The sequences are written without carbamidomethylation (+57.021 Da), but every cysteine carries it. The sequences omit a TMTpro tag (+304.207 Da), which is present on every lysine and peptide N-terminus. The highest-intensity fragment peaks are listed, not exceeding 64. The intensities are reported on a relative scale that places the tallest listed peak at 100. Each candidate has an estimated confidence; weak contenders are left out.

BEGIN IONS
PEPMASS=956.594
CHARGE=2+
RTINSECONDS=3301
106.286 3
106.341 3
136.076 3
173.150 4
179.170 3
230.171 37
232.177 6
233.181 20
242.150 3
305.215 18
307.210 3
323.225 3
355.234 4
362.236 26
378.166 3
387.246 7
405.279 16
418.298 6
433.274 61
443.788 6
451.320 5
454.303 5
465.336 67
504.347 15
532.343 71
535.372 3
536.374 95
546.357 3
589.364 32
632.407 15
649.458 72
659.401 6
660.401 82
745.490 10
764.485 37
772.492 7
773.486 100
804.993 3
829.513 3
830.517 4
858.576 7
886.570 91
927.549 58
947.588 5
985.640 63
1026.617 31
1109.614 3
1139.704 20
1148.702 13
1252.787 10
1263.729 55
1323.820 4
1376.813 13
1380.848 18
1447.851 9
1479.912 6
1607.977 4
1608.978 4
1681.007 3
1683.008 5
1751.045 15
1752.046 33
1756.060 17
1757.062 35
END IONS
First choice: GAVGALLVFDLTK (almost certain, 99%)
Modifications: only the fixed ones
Formula: C77[13C]14H152N16[15N]4O23
Calculated mass: 1911.1690 Da
Bond coverage: 9 of 12
From protein: Ras-related protein Rab-25 (RAB25, P57735)
Residues: 84-96
Residues whose order the peaks leave open: F9-T12
Labelled peaks: 451.32 y1, 927.55 y5, 1026.62 y6, 1139.70 y7, 1252.79 y8, 1323.82 y9, 1380.85 y10, 1479.91 y11, 362.24 b1, 433.27 b2, 532.34 b3, 589.36 b4, 660.40 b5, 773.49 b6, 886.57 b7, 985.64 b8, 405.28 a2, 504.35 a3, 632.41 a5, 745.49 a6, 858.58 a7, 947.59 parent-H2O^2+, 242.15 internal-GAL, 355.23 internal-GALL, 305.22 whole tag

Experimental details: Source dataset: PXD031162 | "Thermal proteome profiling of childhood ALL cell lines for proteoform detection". Organism of origin: Homo sapiens. Sample conditions: material: cells; health: childhood B cell precursor acute lymphoblastic leukemia; extract: soluble protein after heat treatment; fraction: 56. Digest: trypsin. Run on Q Exactive HF, fragmented with HCD.